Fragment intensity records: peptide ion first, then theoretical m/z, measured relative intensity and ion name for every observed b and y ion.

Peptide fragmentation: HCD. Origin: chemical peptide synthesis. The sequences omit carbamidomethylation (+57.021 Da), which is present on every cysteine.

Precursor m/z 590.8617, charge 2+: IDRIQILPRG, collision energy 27
329.193 = 76 (y3)
385.219 = 75 (b3)
442.277 = 77 (y4)
476.806 = 999 (y8 2+)
553.346 = 249 (b9 2+)
683.420 = 79 (y6)
739.446 = 79 (b6)
796.504 = 159 (y7)
852.530 = 240 (b7)

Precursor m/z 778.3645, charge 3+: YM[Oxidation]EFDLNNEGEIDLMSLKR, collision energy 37
175.119 = 676 (y1)
303.214 = 184 (y2)
311.106 = 460 (b2)
440.149 = 228 (b3)
488.286 = 110 (y8 2+)
503.330 = 549 (y4)
634.370 = 541 (y5)
702.244 = 167 (b5)
747.455 = 755 (y6)
862.482 = 999 (y7)
975.566 = 566 (y8)
1104.608 = 132 (y9)
1161.630 = 758 (y10)
1290.672 = 128 (y11)
1518.758 = 122 (y13)

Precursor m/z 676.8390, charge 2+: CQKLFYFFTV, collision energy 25
118.086 = 55 (y1)
219.134 = 999 (y2)
289.096 = 130 (b2)
366.202 = 159 (y3)
417.191 = 53 (b3)
420.707 = 44 (b6 2+)
494.241 = 250 (b7 2+)
513.271 = 53 (y4)
530.276 = 106 (b4)
567.776 = 164 (b8 2+)
618.299 = 201 (b9 2+)
677.344 = 287 (b5)
840.407 = 260 (b6)
936.487 = 9 (y7)
987.476 = 565 (b7)
1064.582 = 60 (y8)
1134.544 = 420 (b8)
1235.592 = 20 (b9)

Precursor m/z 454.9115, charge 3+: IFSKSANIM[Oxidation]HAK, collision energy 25
147.113 = 20 (y1)
218.150 = 22 (y2)
261.160 = 78 (b2)
308.168 = 15 (y5 2+)
317.682 = 2 (b6 2+)
348.192 = 4 (b3)
355.209 = 28 (y3)
365.189 = 5 (y6 2+)
400.708 = 2 (y7 2+)
431.245 = 3 (b8 2+)
444.224 = 16 (y8 2+)
502.244 = 51 (y4)
504.763 = 3 (b9 2+)
508.271 = 80 (y9 2+)
551.787 = 771 (y10 2+)
573.292 = 7 (b10 2+)
608.811 = 9 (b11 2+)
615.328 = 26 (y5)
625.322 = 999 (y11 2+)
634.356 = 3 (b6)
729.371 = 27 (y6)
748.399 = 25 (b7)
800.408 = 28 (y7)
861.483 = 3 (b8)
887.440 = 120 (y8)
1008.518 = 4 (b9)
1015.535 = 5 (y9)

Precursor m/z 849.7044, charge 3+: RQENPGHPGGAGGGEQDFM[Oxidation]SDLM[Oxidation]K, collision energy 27
147.113 = 70 (y1)
294.148 = 106 (y2)
407.232 = 107 (y3)
410.196 = 219 (b7 2+)
414.210 = 48 (b3)
458.723 = 20 (b8 2+)
487.234 = 73 (b9 2+)
515.744 = 72 (b10 2+)
522.259 = 13 (y4)
528.253 = 105 (b4)
551.263 = 166 (b11 2+)
579.774 = 91 (b12 2+)
608.284 = 65 (b13 2+)
609.291 = 67 (y5)
636.795 = 43 (b14 2+)
682.327 = 140 (b6)
701.316 = 138 (b15 2+)
723.797 = 11 (y13 2+)
765.346 = 86 (b16 2+)
787.827 = 14 (y15 2+)
819.386 = 999 (b7)
822.859 = 230 (b17 2+)
864.864 = 801 (y17 2+)
896.393 = 97 (b18 2+)
903.395 = 75 (y7)
933.393 = 20 (y18 2+)
961.904 = 15 (y19 2+)
969.911 = 66 (b19 2+)
1010.430 = 29 (y20 2+)
1013.427 = 21 (b20 2+)
1018.422 = 30 (y8)
1030.481 = 17 (b10)
1070.941 = 168 (b21 2+)
1101.518 = 23 (b11)
1127.483 = 73 (b22 2+)
1146.481 = 32 (y9)
1201.000 = 55 (b23 2+)
1332.545 = 24 (y11)
1389.566 = 25 (y12)
1446.588 = 52 (y13)
1517.625 = 12 (y14)
1728.720 = 39 (y17)

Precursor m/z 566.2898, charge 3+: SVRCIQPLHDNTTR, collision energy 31
175.119 = 125 (y1)
187.108 = 49 (b2)
276.167 = 10 (y2)
308.665 = 36 (b5 2+)
343.209 = 20 (b3)
372.175 = 586 (y6 2+)
372.695 = 327 (b6 2+)
377.214 = 40 (y3)
421.221 = 258 (b7 2+)
428.717 = 29 (y7 2+)
477.244 = 315 (y8 2+)
491.257 = 290 (y4)
503.239 = 62 (b4)
541.273 = 14 (y9 2+)
546.293 = 108 (b9 2+)
603.806 = 64 (b10 2+)
606.284 = 593 (y5)
616.324 = 340 (b5)
660.828 = 39 (b11 2+)
677.830 = 19 (y11 2+)
711.351 = 15 (b12 2+)
743.343 = 999 (y6)
744.382 = 878 (b6)
755.881 = 31 (y12 2+)
856.427 = 119 (y7)
953.480 = 433 (y8)
954.519 = 497 (b8)

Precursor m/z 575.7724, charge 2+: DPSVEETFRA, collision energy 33
213.087 = 300 (b2)
246.156 = 54 (y2)
300.119 = 427 (b3)
376.682 = 4 (y6 2+)
393.224 = 92 (y3)
399.187 = 39 (b4)
426.217 = 6 (y7 2+)
469.733 = 4 (y8 2+)
494.272 = 233 (y4)
518.259 = 165 (y9 2+)
528.230 = 49 (b5)
531.249 = 9 (b9 2+)
623.315 = 364 (y5)
657.273 = 11 (b6)
752.357 = 999 (y6)
758.320 = 3 (b7)
851.426 = 321 (y7)
938.458 = 405 (y8)
1035.510 = 12 (y9)

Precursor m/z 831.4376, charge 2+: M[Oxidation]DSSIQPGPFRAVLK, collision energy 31
147.113 = 93 (y1)
260.197 = 86 (y2)
263.070 = 206 (b2)
350.102 = 104 (b3)
437.134 = 69 (b4)
492.803 = 16 (y9 2+)
550.218 = 39 (b5)
556.832 = 10 (y10 2+)
656.890 = 9 (y12 2+)
678.276 = 55 (b6)
700.406 = 91 (y13 2+)
701.843 = 48 (b13 2+)
757.920 = 10 (y14 2+)
758.385 = 13 (b14 2+)
830.525 = 41 (y7)
887.546 = 58 (y8)
984.599 = 999 (y9)
1112.657 = 233 (y10)
1225.742 = 59 (y11)
1312.774 = 56 (y12)
1399.806 = 16 (y13)
1402.678 = 36 (b13)
1515.762 = 16 (b14)

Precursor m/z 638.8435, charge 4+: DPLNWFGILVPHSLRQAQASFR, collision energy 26
175.119 = 54 (y1)
213.087 = 62 (b2)
326.171 = 132 (b3)
440.214 = 149 (b4)
466.585 = 346 (y12 3+)
499.608 = 142 (y13 3+)
537.302 = 54 (y14 3+)
582.318 = 111 (y10 2+)
594.004 = 170 (y16 3+)
626.293 = 80 (b5)
643.027 = 399 (y17 3+)
650.847 = 81 (y11 2+)
699.373 = 999 (y12 2+)
705.053 = 224 (y18 3+)
743.068 = 192 (y19 3+)
748.908 = 131 (y13 2+)
780.762 = 102 (y20 3+)
805.450 = 243 (y14 2+)
890.502 = 238 (y16 2+)
964.037 = 122 (y17 2+)
1056.551 = 92 (b9)

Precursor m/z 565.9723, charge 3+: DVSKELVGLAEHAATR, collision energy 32
175.119 = 231 (y1)
215.103 = 422 (b2)
278.154 = 651 (y5 2+)
342.675 = 153 (y6 2+)
347.204 = 251 (y3)
378.193 = 394 (y7 2+)
418.241 = 999 (y4)
430.230 = 66 (b4)
434.735 = 198 (y8 2+)
463.246 = 534 (y9 2+)
471.269 = 55 (b9 2+)
512.780 = 575 (y10 2+)
555.300 = 793 (y5)
559.272 = 151 (b5)
569.322 = 447 (y11 2+)
633.844 = 689 (y12 2+)
639.838 = 140 (b12 2+)
672.356 = 227 (b6)
675.357 = 91 (b13 2+)
684.342 = 526 (y6)
697.891 = 420 (y13 2+)
741.407 = 776 (y14 2+)
755.379 = 690 (y7)
771.425 = 143 (b7)
828.446 = 272 (b8)
868.464 = 109 (y8)
925.485 = 762 (y9)
941.530 = 127 (b9)
1012.567 = 82 (b10)
1024.553 = 242 (y10)
1137.637 = 75 (y11)
1141.610 = 96 (b11)
1266.680 = 59 (y12)

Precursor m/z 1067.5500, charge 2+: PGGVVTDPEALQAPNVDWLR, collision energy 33
155.081 = 84 (b2)
175.119 = 291 (y1)
212.103 = 421 (b3)
288.203 = 56 (y2)
311.171 = 992 (b4)
410.240 = 424 (b5)
474.282 = 422 (y3)
511.287 = 101 (b6)
589.309 = 75 (y4)
626.314 = 670 (b7)
899.473 = 446 (y7)
923.447 = 42 (b10)
970.510 = 323 (y8)
1036.531 = 47 (b11)
1098.569 = 177 (y9)
1211.653 = 212 (y10)
1282.690 = 129 (y11)
1508.786 = 999 (y13)
1623.812 = 129 (y14)
1724.860 = 117 (y15)
1823.929 = 51 (y16)

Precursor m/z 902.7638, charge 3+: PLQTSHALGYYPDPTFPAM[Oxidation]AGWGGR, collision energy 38
175.119 = 500 (y1)
211.144 = 421 (b2)
232.140 = 95 (y2)
289.162 = 244 (y3)
332.674 = 273 (b6 2+)
339.203 = 516 (b3)
368.193 = 267 (b7 2+)
453.246 = 309 (b9 2+)
459.716 = 490 (y9 2+)
475.241 = 133 (y4)
527.282 = 130 (b5)
532.263 = 295 (y5)
533.250 = 258 (y10 2+)
603.300 = 465 (y6)
664.341 = 453 (b6)
735.378 = 661 (b7)
750.335 = 216 (y7)
821.372 = 299 (y8)
848.462 = 400 (b8)
905.484 = 641 (b9)
918.425 = 999 (y9)
1065.493 = 165 (y10)
1068.547 = 498 (b10)
1231.611 = 379 (b11)
1263.594 = 144 (y12)
1443.690 = 170 (b13)

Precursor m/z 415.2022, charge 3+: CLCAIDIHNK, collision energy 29
147.113 = 187 (y1)
199.611 = 125 (y3 2+)
256.153 = 395 (y4 2+)
261.156 = 471 (y2)
274.122 = 452 (b2)
313.666 = 108 (y5 2+)
370.208 = 150 (y6 2+)
398.215 = 808 (y3)
405.727 = 180 (y7 2+)
434.153 = 573 (b3)
485.742 = 296 (y8 2+)
505.190 = 275 (b4)
511.299 = 414 (y4)
626.326 = 999 (y5)
739.410 = 497 (y6)
810.447 = 266 (y7)
970.477 = 69 (y8)